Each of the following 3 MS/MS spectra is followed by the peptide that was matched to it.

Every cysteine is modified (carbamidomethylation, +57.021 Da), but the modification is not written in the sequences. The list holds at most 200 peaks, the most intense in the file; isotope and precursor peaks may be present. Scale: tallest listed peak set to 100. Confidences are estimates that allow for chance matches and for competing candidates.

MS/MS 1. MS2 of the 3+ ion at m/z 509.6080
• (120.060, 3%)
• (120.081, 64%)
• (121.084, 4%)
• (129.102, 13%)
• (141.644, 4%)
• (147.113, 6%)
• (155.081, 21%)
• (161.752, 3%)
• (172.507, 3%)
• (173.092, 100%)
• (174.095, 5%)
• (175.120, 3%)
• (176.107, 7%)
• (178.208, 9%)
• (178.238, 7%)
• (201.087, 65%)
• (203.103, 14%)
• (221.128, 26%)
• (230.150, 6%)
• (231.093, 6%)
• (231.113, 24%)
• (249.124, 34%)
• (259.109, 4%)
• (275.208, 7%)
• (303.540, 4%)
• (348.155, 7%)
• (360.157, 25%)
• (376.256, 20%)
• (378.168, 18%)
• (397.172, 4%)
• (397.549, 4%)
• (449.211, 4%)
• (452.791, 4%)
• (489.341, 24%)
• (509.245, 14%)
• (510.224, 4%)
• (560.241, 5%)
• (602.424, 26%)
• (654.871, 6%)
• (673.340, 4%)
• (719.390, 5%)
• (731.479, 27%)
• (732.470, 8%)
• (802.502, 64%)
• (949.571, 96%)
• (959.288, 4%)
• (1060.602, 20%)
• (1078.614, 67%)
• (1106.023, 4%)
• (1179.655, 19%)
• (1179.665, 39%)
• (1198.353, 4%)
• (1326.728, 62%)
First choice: AEFTEFAELLTKK [firm]
Modifications: none | Elemental formula: C71H111N15O22 | Mass error: -0.4 ppm | Protein's organism: Trichoplusia ni
Labelled peaks: 120.081 Imm-F | 121.084 Imm-F isotope | 129.102 y1-H2O+ | 147.113 y1+ | 173.092 a2+ | 174.095 a2+ isotope | 201.087 b2+ | 221.128 int FT-CO | 230.150 int TK | 231.113 int FT-H2O | 249.124 int FT | 275.208 y2+ | 348.155 b3+ | 360.157 int EFT-H2O | 376.256 y3+ | 378.168 int EFT | 449.211 b4+ | 489.341 y4+ | 560.241 b5-H2O+ | 602.424 y5+ | 654.871 y11-H2O++ | 719.390 y12-H2O++ | 802.502 y7+ | 949.571 y8+ | 1060.602 y9-H2O+ | 1078.614 y9+ | 1179.665 y10+ | 1326.728 y11+

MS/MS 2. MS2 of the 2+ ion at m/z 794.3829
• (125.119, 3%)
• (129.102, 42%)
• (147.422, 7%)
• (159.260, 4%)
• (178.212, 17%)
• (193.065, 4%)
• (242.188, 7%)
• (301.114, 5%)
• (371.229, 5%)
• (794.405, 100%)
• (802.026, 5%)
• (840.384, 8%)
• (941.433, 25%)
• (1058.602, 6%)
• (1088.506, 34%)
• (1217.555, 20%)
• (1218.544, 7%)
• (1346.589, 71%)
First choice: LKEEFTSSAQEYR [good]
Modifications: none | Elemental formula: C69H106N18O25 | Mass error: -4.0 ppm
Labelled peaks: 242.188 b2+ | 371.229 b3+ | 840.384 y7+ | 941.433 y8+ | 1088.506 y9+ | 1217.555 y10+ | 1346.589 y11+

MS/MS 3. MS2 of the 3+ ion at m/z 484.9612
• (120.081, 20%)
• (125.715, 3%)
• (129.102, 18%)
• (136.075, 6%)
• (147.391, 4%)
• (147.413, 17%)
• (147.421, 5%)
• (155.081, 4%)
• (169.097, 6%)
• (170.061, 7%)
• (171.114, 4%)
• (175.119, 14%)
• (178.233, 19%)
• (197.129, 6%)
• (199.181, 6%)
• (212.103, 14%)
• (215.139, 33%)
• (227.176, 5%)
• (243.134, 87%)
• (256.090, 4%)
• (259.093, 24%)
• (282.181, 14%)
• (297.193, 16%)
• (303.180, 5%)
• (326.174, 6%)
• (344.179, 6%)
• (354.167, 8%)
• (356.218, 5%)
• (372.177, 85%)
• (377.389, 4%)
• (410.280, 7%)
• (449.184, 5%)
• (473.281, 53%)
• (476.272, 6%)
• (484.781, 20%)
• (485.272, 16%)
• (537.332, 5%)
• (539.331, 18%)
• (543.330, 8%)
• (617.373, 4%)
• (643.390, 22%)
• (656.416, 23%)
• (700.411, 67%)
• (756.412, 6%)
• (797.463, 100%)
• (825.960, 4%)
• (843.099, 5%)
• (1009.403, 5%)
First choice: FVKPAIPGGLGLGAR [firm]
Modifications: none | Elemental formula: C68H113N19O16 | Mass error: +0.3 ppm | Protein's organism: Trichoplusia ni
Labelled peaks: 120.081 Imm-F | 175.119 y1+ | 212.103 int PGG | 282.181 int PAI | 297.193 int KPA | 303.180 y3+ | 410.280 int KPAI | 473.281 y5+ | 543.330 b5+ | 643.390 y7+ | 656.416 b6+ | 700.411 y8+ | 797.463 y9+

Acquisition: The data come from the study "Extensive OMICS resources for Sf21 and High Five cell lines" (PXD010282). Organisms in this study: Spodoptera frugiperda and Trichoplusia ni. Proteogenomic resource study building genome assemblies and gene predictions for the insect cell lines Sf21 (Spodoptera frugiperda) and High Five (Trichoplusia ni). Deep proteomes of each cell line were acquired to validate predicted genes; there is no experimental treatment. The peptides come from proteins digested with trypsin. The peak lists were processed by MaxQuant, which moves fragments of known charge to their 1+ m/z.